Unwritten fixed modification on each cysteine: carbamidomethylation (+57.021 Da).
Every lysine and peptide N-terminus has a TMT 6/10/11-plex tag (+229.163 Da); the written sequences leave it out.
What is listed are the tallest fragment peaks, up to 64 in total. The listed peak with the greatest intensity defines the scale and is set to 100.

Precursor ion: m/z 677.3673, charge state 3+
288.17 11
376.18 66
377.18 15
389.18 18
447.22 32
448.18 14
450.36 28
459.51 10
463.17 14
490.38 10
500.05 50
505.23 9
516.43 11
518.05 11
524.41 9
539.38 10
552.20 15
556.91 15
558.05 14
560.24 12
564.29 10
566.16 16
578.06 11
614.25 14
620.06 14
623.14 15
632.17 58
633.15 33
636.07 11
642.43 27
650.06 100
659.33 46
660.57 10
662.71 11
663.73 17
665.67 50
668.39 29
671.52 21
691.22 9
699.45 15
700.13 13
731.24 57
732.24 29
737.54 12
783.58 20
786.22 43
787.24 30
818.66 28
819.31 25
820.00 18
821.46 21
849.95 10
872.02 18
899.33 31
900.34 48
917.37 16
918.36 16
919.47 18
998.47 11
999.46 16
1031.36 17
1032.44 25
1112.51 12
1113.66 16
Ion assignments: y2 288.17, y3 389.18, y4 518.05, y5 632.17, y6 731.24, y7 917.37, y8 1032.44, y9^2 566.16, b5 786.22, b6 899.33, b7 998.47, b7^2 500.05, b9^2 650.06, b12^2 821.46, b13^2 872.02, b14-H2O^2 919.47, parent-H2O^3 671.52, y6 13C 732.24
Matches:
- VNDDIIVN[Deamidated]WVNETLR | 30%
- VNDDIIVNWVNETLR isolated at M+1 | 25%
- VN[Deamidated]DDIIVNWVNETLR | 15%
- VNDDIIVNWVN[Deamidated]ETLR | 10%
Precursor neutral mass: 2029.080 Da

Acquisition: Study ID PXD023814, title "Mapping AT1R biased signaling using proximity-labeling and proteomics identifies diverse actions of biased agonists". The sample under study is from Homo sapiens. Conditions of this sample: material: cells (streptavidin-enriched proximity-labeled proteins); genotype: doxycycline-inducible AT1R-APEX overexpression; extract: biotin-streptavidin enrichment; method: TMT multiplexed labeling, Orbitrap. Proteolysis was carried out with trypsin. Method used for fragmentation: CID. Fragments were measured at unit resolution, so match them within 0.5 m/z.